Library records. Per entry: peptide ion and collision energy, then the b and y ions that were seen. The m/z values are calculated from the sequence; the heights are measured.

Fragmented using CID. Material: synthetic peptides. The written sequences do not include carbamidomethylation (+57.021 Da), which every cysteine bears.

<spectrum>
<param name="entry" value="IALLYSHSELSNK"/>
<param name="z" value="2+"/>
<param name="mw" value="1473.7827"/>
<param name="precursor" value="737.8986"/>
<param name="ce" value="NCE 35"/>
<mzs>261.156 298.213 348.188 407.706 411.297 443.245 451.222 461.272 532.754 574.360 589.296 590.314 645.838 661.392 677.346 681.357 798.451 814.405 885.483 901.437 1014.525 1064.501 1127.609 1177.585 1214.642 1290.669 1328.684 1361.706</mzs>
<intensities>300 2900 1600 200 600 200 300 2700 600 500 2900 1000 6802 300 2900 2800 1000 3101 700 8198 1801 10000 2300 2200 700 600 600 200</intensities>
<ion>"y2" "b3" "y3" "y7(2+)" "b4" "b8(2+)" "y8(2+)" "y4" "y9(2+)" "b5" "y10(2+)" "y5" "y11(2+)" "b6" "y6" "y12(2+)" "b7" "y7" "b8" "y8" "b9" "y9" "b10" "y10" "b11" "y11" "b12" "y12"</ion>
</spectrum>

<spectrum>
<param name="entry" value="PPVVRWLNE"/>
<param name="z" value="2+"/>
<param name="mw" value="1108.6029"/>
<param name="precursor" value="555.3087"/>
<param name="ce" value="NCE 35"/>
<mzs>195.113 262.103 275.179 294.181 368.219 375.187 393.250 424.761 458.256 481.782 506.782 549.351 717.368 735.430 816.436 848.514 915.505 962.557 1012.557</mzs>
<intensities>400 1400 200 500 400 200 700 1400 200 3000 10000 800 1700 300 3501 1801 2300 500 5298</intensities>
<ion>"b2" "y2" "b5(2+)" "b3" "b6(2+)" "y3" "b4" "b7(2+)" "y7(2+)" "b8(2+)" "y8(2+)" "b5" "y5" "b6" "y6" "b7" "y7" "b8" "y8"</ion>
</spectrum>

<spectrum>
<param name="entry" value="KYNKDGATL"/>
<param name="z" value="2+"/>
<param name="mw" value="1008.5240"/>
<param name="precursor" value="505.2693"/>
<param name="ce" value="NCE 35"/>
<mzs>233.150 292.166 302.669 361.208 389.198 406.208 439.722 441.222 476.235 534.303 604.330 649.330 706.352 718.373 777.389 878.437 881.436</mzs>
<intensities>2400 1000 200 500 1400 800 4199 500 1000 1801 1100 1700 200 4199 2600 500 10000</intensities>
<ion>"y2" "b2" "y6(2+)" "y4" "b7(2+)" "b3" "b8(2+)" "y8(2+)" "y5" "b4" "y6" "b5" "b6" "y7" "b7" "b8" "y8"</ion>
</spectrum>

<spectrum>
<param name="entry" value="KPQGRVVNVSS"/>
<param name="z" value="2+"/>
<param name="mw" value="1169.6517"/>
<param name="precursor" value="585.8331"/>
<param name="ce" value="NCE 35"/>
<mzs>193.082 226.155 292.150 333.706 354.214 383.240 406.193 409.230 411.235 440.262 473.259 489.796 505.262 521.786 533.312 567.336 604.330 666.405 760.431 765.473 817.453 879.516 945.511 978.584 1042.564</mzs>
<intensities>200 1000 400 100 200 500 600 200 600 2800 500 8398 800 6602 10000 4800 200 500 400 1700 2000 900 2000 500 4299</intensities>
<ion>"y2" "b2" "y3" "b6(2+)" "b3" "b7(2+)" "y4" "y8(2+)" "b4" "b8(2+)" "y9(2+)" "b9(2+)" "y5" "y10(2+)" "b10(2+)" "b5" "y6" "b6" "y7" "b7" "y8" "b8" "y9" "b9" "y10"</ion>
</spectrum>

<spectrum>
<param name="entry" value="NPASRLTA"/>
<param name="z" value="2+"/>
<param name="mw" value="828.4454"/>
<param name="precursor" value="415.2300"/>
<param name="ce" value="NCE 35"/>
<mzs>191.103 212.103 230.648 263.640 283.140 304.187 309.682 320.182 358.208 370.172 370.706 460.288 526.273 547.320 618.357 639.357 715.410 740.405</mzs>
<intensities>1801 2700 100 200 1700 500 800 700 10000 500 9600 1000 600 4199 3701 1899 300 200</intensities>
<ion>"y2" "b2" "y4(2+)" "b5(2+)" "b3" "y3" "y6(2+)" "b6(2+)" "y7(2+)" "b4" "b7(2+)" "y4" "b5" "y5" "y6" "b6" "y7" "b7"</ion>
</spectrum>